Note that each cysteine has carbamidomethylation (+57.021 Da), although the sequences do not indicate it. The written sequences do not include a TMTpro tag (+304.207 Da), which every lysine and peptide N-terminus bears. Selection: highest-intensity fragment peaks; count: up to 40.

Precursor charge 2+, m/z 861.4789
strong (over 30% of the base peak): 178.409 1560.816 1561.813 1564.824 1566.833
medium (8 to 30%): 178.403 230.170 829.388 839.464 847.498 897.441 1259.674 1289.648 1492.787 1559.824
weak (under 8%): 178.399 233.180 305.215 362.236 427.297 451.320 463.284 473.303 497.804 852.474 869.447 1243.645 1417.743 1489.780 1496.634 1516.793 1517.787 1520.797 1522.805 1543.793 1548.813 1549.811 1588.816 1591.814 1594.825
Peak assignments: y1 at 451.320, y8 at 1259.674, b1 at 362.236, b2 at 463.284, b5 at 897.441, a5 at 869.447, precursor-H2O^2 at 852.474, intact tag at 305.215
Peptide matches:
1. GTPWEGGLFK, carrying a sodium ion in place of a proton (+21.982 Da) at an undetermined site	toss-up, 40%

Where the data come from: The sample was taken from Homo sapiens. enzyme=trypsin. Instrument: Orbitrap Fusion Lumos, HCD.